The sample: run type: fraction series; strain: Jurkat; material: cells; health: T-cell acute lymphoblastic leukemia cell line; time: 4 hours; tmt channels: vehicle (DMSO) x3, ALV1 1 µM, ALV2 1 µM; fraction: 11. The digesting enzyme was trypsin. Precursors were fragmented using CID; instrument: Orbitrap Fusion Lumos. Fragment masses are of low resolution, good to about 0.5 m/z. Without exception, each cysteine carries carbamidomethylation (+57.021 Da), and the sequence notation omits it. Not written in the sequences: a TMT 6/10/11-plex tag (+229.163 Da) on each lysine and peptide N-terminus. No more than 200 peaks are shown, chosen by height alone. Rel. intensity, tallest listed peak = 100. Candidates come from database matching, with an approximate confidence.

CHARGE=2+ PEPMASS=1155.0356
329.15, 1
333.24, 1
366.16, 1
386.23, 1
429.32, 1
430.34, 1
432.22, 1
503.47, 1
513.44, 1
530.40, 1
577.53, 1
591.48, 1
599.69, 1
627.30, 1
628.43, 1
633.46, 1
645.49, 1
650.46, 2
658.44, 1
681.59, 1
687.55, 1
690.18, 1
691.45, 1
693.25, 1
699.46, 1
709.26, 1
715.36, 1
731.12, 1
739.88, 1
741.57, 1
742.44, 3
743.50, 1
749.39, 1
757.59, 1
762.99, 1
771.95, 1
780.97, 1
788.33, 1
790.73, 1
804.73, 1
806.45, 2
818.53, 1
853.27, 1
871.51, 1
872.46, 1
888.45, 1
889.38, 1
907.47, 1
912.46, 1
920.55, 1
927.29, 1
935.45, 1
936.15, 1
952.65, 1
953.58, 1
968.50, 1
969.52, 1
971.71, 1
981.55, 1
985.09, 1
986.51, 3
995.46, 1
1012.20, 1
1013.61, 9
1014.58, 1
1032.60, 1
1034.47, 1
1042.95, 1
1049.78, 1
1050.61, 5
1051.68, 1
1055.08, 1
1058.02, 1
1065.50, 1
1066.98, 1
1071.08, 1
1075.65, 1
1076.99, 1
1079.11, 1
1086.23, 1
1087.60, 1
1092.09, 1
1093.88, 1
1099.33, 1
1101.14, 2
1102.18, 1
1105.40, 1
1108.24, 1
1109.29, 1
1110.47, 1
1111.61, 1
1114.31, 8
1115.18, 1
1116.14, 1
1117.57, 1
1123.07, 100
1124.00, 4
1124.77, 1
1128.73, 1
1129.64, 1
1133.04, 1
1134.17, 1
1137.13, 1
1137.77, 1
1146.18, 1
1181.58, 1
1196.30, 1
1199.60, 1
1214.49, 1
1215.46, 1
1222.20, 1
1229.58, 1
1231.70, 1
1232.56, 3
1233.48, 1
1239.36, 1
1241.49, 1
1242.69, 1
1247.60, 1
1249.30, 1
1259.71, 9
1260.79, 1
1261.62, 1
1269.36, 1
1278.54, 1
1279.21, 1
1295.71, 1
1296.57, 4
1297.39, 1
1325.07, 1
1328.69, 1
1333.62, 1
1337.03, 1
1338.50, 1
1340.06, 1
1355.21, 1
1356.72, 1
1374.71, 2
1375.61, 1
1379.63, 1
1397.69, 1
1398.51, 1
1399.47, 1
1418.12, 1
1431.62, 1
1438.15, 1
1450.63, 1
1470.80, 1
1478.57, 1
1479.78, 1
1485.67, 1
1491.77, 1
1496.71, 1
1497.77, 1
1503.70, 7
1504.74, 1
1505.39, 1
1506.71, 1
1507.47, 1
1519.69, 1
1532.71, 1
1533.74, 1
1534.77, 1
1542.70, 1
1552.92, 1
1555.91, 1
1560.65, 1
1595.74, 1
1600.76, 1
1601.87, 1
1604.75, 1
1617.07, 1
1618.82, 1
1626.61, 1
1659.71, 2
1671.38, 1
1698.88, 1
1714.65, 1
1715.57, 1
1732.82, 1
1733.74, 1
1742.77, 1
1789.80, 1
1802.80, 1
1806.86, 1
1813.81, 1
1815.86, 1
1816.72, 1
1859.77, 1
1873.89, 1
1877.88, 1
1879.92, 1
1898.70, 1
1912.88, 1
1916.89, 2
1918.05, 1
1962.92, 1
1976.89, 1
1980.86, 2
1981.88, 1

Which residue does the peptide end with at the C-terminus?
Arginine, written R.

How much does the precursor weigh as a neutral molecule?
The neutral mass is 2308.057 Da, from (m/z − 1.00728) × 2.

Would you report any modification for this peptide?
The answer is yes: oxidation on M3.

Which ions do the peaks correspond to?
1013.61 (y9+); 1014.58 (y9+ isotope); 1050.61 (b7+); 1051.68 (b7+ isotope); 1259.71 (y11+); 1260.79 (y11+ isotope); 1296.57 (b9+); 1297.39 (b9+ isotope); 1503.70 (y13+); 1504.74 (y13+ isotope); 1980.86 (y17+); 1981.88 (y17+ isotope)

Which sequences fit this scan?
VTM(ox)NDEDMDTYVFAVGTR
Match confidence: 0.99
Close rivals: none found

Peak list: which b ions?
b7 and b9.

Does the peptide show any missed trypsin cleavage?
No missed cleavages.

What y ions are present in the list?
y9, y11, y13 and y17.

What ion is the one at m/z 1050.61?
m/z 1050.61, ion b7+, the first 7 residues (VTMNDED), charge 1+.